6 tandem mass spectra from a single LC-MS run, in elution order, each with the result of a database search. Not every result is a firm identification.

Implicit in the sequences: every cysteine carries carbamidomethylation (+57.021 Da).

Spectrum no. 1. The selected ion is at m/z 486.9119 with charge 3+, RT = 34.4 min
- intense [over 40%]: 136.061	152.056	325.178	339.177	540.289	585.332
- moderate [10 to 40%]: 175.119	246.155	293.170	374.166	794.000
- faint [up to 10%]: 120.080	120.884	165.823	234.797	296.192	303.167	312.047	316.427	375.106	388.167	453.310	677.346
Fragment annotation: 175.119 [y1], 246.155 [y2], 293.170 [y5++], 339.177 [b6-H3PO4++], 388.167 [b6++], 540.289 [b5-H3PO4], 585.332 [y5], 677.346 [b6-H3PO4]
Candidates, best first:
  NRTS[Phospho]VHVPLEAR | medium
  NRT[Phospho]SVHVPLEAR | very low
Too few site-determining ions to place the modification firmly.
Measured neutral mass: 1457.714 Da

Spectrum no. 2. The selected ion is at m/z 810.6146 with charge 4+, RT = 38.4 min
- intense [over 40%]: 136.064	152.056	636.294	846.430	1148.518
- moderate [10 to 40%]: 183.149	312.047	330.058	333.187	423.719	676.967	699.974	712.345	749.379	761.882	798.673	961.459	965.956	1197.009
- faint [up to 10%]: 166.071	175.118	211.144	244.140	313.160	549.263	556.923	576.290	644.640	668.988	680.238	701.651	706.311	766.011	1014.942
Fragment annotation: 175.118 [y1], 183.149 [PL-CO internal], 211.144 [PL internal], 244.140 [b2], 313.160 [b3-H3PO4], 333.187 [y3], 423.719 [y8++], 549.263 [y5], 556.923 [b16+++], 636.294 [y6], 676.967 [b20+++], 680.238 [b6-H2O], 749.379 [y7], 798.673 [b23+++], 846.430 [y8], 961.459 [y9], 965.956 [b20-H3PO4++], 1014.942 [b20++], 1148.518 [b23-H3PO4++]
Candidates, best first:
  RSS[Phospho]EASPLGAGRPHNASSADSYDPISTDASR | low
  RSSEAS[Phospho]PLGAGRPHNASSADSYDPISTDASR | very low
  RS[Phospho]SEASPLGAGRPHNASSADSYDPISTDASR | very low
Too few site-determining ions to place the modification firmly.
Measured neutral mass: 3238.429 Da

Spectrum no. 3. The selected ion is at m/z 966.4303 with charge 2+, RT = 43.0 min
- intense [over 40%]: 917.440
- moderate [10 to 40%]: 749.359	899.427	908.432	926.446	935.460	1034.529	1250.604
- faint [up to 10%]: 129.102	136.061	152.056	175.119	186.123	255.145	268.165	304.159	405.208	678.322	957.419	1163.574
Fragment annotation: 175.119 [y1], 186.123 [b2], 255.145 [b3-H3PO4], 304.159 [y2], 405.208 [y3], 678.322 [y5], 749.359 [y6], 899.427 [b10-H3PO4], 917.440 [p-H3PO4++], 935.460 [y8], 957.419 [p-H2O++], 1034.529 [y9], 1163.574 [y10], 1250.604 [y11]
Candidates, best first:
  KGS[Phospho]SGNASEVSVACLTER | low
  KGSS[Phospho]GNASEVSVACLTER | low
Too few site-determining ions to place the modification firmly.
Measured neutral mass: 1930.846 Da

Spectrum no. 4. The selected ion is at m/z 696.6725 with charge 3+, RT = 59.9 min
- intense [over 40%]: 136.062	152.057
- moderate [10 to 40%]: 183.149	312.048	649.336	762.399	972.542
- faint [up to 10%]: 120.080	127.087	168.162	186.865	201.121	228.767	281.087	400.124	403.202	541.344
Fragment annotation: 201.121 [b2], 649.336 [y12++], 762.399 [y7], 972.542 [y9]
Candidates, best first:
  SLSQPT[Phospho]PPPMPILSQSEAK | very low
  SLS[Phospho]QPTPPPMPILSQSEAK | very low
  S[Phospho]LSQPTPPPMPILSQSEAK | very low
Too few site-determining ions to place the modification firmly.
Measured neutral mass: 2086.996 Da

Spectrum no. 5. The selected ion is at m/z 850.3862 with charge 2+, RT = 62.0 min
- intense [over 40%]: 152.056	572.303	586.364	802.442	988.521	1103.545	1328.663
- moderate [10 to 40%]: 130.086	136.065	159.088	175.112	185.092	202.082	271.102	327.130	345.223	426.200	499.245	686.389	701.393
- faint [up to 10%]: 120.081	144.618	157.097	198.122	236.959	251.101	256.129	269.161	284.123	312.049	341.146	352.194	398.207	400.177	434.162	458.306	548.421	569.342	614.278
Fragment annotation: 185.092 [b2-H2O], 256.129 [b3-H2O], 345.223 [y3], 400.177 [b5-H3PO4], 458.306 [y4], 499.245 [b6-H3PO4], 569.342 [y5-NH3], 586.364 [y5], 614.278 [b7-H3PO4], 701.393 [y6], 802.442 [y7], 988.521 [y8], 1103.545 [y9], 1328.663 [y12-H3PO4]
Candidates, best first:
  TTAGS[Phospho]VDWTDQLGLR | fairly high
  T[Phospho]TAGSVDWTDQLGLR | very low
Too few site-determining ions to place the modification firmly.
Error: -2.1 ppm | Backbone bonds with an ion: 7 of 14 | Measured neutral mass: 1698.758 Da

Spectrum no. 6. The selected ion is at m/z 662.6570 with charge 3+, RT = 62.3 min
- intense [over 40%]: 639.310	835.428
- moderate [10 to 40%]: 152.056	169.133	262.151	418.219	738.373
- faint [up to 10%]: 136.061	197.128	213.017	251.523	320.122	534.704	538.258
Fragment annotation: 169.133 [PV-CO internal], 197.128 [PV internal], 262.151 [y2], 418.219 [y7++], 538.258 [y4], 639.310 [y5], 738.373 [y6], 835.428 [y7]
Candidates, best first:
  LATQS[Phospho]NEITIPVTFESR | low
  LAT[Phospho]QSNEITIPVTFESR | very low
  LATQSNEIT[Phospho]IPVTFESR | very low
Too few site-determining ions to place the modification firmly.
Measured neutral mass: 1984.949 Da

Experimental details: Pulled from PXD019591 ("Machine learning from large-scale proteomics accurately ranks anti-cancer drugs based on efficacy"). The sample is from Homo sapiens. Recorded for this sample: material: cancer cell line. Proteolysis was carried out with trypsin. Measured on Q Exactive Plus.